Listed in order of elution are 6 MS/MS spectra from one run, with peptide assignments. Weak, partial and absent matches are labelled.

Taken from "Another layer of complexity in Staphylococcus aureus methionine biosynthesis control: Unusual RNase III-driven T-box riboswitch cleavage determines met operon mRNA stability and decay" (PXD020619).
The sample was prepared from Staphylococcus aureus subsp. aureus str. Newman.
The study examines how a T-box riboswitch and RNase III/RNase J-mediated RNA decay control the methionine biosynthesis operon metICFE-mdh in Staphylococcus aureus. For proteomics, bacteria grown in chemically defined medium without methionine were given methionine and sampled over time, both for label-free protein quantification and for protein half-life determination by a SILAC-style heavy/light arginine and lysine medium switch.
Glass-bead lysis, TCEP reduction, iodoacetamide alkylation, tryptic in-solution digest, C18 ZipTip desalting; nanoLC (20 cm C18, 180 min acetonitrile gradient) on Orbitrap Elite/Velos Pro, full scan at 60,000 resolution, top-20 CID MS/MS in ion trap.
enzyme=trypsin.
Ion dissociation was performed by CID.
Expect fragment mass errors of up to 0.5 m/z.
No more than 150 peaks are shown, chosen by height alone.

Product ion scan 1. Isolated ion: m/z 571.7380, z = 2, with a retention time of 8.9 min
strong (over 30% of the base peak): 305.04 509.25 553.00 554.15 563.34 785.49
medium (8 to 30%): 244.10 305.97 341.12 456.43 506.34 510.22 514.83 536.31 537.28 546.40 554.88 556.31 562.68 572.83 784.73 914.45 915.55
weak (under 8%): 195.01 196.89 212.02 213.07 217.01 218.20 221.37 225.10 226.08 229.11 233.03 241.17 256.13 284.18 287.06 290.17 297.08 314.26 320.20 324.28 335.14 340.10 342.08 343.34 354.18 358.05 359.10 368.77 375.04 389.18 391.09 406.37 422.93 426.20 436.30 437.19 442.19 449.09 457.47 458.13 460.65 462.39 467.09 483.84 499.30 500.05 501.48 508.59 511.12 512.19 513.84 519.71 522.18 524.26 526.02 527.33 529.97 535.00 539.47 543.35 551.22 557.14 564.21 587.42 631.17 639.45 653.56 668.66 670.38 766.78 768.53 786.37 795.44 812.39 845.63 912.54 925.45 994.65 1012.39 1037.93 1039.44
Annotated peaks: nothing assigned
Sequence: no reliable match

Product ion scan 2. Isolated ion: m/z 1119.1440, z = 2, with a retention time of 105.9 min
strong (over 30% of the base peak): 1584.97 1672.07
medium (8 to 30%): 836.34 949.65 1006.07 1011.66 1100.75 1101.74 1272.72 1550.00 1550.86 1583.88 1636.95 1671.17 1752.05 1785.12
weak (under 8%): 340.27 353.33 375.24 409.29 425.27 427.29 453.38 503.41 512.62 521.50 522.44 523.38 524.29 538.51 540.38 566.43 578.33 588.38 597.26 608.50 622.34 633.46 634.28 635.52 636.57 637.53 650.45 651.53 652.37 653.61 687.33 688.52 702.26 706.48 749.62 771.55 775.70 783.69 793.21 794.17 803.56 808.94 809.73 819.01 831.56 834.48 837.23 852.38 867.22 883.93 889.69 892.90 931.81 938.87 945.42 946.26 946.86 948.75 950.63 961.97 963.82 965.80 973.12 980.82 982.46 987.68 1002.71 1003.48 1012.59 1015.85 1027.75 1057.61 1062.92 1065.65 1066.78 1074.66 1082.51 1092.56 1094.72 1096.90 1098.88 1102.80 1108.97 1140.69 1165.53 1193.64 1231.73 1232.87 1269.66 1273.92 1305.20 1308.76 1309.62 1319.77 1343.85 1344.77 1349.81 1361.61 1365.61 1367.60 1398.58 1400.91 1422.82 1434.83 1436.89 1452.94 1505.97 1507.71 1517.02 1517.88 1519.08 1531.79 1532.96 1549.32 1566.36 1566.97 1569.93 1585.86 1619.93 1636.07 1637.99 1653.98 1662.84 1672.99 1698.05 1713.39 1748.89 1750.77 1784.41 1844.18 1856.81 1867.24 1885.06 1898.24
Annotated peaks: nothing assigned
Sequence: unassigned

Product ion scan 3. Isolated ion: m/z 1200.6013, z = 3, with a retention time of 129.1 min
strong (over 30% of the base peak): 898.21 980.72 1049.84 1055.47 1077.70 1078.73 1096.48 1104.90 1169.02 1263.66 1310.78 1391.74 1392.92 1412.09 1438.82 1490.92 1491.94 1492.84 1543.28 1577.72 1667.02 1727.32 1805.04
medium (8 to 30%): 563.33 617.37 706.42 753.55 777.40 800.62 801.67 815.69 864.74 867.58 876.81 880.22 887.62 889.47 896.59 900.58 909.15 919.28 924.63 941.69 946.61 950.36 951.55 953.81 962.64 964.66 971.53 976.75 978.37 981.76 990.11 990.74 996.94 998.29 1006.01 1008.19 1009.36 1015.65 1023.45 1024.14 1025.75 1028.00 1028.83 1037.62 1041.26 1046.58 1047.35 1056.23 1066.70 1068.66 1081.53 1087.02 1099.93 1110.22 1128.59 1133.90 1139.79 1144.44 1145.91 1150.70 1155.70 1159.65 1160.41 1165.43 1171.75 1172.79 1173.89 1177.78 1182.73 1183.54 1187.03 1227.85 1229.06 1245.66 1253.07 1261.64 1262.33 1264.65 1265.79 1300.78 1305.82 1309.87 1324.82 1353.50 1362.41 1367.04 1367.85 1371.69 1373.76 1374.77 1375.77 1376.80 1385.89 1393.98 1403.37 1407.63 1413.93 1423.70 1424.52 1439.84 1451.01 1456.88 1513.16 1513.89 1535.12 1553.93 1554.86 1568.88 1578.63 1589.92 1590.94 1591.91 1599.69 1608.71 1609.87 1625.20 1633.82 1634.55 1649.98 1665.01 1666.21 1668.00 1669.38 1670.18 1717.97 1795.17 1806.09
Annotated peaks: nothing assigned
Sequence: unknown

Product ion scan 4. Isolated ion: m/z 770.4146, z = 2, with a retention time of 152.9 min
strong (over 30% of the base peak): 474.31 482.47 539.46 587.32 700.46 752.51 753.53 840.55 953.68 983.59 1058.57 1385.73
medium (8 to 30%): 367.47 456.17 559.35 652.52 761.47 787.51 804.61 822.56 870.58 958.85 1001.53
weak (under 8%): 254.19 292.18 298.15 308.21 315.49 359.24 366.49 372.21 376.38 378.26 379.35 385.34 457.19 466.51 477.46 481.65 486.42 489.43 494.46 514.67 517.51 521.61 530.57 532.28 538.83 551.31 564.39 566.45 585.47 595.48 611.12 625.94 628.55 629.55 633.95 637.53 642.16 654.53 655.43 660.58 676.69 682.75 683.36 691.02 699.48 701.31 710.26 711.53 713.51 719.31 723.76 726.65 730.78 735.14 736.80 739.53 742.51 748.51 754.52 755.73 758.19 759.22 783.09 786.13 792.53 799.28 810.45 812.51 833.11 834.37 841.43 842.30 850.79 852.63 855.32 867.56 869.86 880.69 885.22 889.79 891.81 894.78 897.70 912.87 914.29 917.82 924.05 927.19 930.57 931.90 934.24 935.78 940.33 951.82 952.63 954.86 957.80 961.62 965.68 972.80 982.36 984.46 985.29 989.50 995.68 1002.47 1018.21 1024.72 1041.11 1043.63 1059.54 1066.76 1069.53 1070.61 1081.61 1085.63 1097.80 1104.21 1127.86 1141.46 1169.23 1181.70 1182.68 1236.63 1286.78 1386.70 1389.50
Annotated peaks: nothing assigned
Sequence: unidentified

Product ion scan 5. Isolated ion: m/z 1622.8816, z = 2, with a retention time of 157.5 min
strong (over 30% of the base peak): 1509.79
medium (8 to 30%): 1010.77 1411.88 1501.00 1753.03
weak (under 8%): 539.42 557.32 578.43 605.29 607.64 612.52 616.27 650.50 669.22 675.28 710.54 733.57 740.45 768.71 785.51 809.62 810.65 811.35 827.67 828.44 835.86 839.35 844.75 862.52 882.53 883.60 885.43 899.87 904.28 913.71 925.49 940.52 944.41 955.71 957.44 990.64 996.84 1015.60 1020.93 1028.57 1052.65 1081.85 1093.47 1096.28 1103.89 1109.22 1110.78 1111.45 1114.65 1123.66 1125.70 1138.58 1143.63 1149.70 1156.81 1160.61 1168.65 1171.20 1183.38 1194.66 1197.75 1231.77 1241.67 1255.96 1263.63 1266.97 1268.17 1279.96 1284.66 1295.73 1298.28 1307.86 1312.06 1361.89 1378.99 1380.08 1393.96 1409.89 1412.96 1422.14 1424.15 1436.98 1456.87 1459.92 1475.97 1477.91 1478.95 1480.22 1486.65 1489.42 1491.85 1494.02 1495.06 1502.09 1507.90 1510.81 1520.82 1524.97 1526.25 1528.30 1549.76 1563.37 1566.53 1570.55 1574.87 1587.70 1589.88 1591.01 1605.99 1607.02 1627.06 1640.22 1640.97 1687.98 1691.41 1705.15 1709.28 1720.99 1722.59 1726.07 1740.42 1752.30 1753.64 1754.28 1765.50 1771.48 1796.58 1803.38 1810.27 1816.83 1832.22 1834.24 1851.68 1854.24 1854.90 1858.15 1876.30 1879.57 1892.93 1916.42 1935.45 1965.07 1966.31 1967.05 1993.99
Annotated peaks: nothing assigned
Sequence: unassigned

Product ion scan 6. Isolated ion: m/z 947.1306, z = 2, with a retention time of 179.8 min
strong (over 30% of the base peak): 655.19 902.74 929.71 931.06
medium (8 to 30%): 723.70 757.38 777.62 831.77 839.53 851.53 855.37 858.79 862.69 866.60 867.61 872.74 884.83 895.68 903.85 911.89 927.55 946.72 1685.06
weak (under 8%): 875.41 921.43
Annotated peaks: nothing assigned
Sequence: unknown